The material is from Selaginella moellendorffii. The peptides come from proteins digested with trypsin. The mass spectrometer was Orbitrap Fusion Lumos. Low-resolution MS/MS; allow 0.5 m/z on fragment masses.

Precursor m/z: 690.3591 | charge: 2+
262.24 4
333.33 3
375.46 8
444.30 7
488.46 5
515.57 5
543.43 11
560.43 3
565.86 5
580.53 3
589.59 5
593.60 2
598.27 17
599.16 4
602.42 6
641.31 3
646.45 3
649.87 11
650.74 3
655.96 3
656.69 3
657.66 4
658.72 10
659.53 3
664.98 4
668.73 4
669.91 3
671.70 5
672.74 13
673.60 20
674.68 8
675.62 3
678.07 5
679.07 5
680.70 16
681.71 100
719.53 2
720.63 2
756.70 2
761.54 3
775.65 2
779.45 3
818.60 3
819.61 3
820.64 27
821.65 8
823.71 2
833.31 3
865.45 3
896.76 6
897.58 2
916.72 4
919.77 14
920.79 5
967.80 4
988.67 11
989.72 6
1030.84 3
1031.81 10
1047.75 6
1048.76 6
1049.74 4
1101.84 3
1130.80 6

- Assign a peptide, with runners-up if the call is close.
  QGFQVM[Oxidation]ANIISR
Chance of being right: 0.99

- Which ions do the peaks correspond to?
  precursor-H2O++ (681.71) | y7 (820.64) | y6 (673.60) | y10++ (598.27) | y8 (919.77) | b9-NH3 (988.67) | b5-NH3 (543.43) | y7 iso1 (821.65) | y6 iso1 (674.68) | y3 (375.46) | b4-NH3 (444.30) | y9 (1047.75) | b9-NH3 iso1 (989.72) | y4 (488.46) | y8 iso1 (920.79) | y2 (262.24) | b7-NH3 (761.54) | b3 (333.33) | b5 (560.43)

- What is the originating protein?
  Acetylornithine deacetylase (SELMODRAFT_106336, D8S173), residues 421 to 432 (shared; other genes: 1).